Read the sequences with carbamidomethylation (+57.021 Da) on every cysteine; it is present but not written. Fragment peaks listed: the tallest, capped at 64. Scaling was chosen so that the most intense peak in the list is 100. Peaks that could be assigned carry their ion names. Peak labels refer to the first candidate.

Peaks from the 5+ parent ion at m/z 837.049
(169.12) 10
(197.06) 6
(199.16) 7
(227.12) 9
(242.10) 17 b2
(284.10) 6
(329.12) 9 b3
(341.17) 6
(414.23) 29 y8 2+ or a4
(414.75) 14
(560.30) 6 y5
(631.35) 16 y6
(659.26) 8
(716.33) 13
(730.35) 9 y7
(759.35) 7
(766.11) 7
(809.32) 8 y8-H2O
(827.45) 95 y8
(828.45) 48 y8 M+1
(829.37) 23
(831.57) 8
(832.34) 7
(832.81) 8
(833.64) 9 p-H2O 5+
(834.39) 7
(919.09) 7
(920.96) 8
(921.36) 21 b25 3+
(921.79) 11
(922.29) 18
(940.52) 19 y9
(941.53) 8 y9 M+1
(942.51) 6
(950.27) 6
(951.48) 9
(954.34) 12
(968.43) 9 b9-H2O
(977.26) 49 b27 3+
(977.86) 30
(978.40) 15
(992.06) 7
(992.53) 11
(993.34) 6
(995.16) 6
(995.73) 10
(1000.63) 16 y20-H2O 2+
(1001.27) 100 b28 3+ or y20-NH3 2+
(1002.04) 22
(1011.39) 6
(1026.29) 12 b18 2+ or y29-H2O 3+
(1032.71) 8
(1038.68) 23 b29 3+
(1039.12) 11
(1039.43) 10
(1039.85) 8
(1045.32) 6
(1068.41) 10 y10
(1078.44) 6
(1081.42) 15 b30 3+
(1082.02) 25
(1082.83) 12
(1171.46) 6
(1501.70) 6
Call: LQSLGTEKETAQKECEAFLSTRPVGPAALQLPVALNSVK [0.90]
Mods: only the fixed ones | Formula: C183H306N50O59S | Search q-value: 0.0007 | From protein: Envoplakin (EVPL, Q92817) | Location: 576-614 | Taxon: Homo sapiens | Measured neutral mass: 4180.209 Da | Residues the ladder does not order: L1-Q2, L4-G25, P26-A27, A28-L29, L35-K39

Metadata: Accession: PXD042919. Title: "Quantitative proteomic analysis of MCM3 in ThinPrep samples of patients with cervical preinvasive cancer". Organism(s): Homo sapiens. The sample: material: cervical cytology cells (ThinPrep liquid-based sample); method: Orbitrap Fusion Lumos, DDA. Enzyme used for proteolysis: trypsin. Fragment tolerance: 0.5 m/z.